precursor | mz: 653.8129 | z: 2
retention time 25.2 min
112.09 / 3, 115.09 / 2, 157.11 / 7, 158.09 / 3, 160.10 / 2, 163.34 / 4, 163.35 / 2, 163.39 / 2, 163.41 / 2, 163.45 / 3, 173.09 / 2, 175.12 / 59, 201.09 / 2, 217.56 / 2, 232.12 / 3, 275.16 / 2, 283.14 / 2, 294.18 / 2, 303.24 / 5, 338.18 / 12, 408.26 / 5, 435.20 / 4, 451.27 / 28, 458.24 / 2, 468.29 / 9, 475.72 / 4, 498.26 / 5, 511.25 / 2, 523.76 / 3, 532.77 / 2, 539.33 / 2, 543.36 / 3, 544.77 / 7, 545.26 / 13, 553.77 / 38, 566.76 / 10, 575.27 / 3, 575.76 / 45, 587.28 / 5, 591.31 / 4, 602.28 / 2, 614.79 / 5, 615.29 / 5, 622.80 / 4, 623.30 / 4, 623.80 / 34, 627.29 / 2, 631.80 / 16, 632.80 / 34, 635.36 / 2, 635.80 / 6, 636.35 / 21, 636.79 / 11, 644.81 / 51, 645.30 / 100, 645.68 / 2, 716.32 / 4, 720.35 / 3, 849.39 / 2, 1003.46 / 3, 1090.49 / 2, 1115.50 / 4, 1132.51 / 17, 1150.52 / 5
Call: AETREERMER
P(correct): 99%
Calculated monoisotopic mass: 1305.6095 Da
Error: +1.3 ppm
Bonds covered: 7 of 9
Protein match: U1 small nuclear ribonucleoprotein 70 kDa (SNRNP70, P08621)
Position in protein: 60-69
Neutral mass: 1305.611 Da
Identified fragments:
- y1, 175.12
- y3, 435.20
- y4, 591.31
- y5, 720.35
- y6, 849.39
- y8++, 553.77
- b2, 201.09
- b4, 458.24
- b5, 587.28
- b6, 716.32
- b8, 1003.46
- b9, 1132.51
- b9++, 566.76
- y1-H2O, 157.11
- y1-NH3, 158.09
- y8-H2O++, 544.77
- y8-NH3++, 545.26
- a2, 173.09
- precursor-H2O++, 644.81
- precursor-NH3++, 645.30
- immonium R-NH3, 112.09

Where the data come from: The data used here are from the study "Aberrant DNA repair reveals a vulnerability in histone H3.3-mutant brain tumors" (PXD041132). Source species: Homo sapiens. Total extracts run on SDS-PAGE; histone and SNAP-H3.3 bands excised, propionylated, trypsin digested, C8 StageTip cleaned; C18 nanoLC 50-min gradient, Q Exactive HF DDA top10. Sample details: strain: U2OS; material: cells (histone gel bands from total extract). Enzymatic digestion was performed using trypsin. Instrument and fragmentation method: Q Exactive HF, HCD.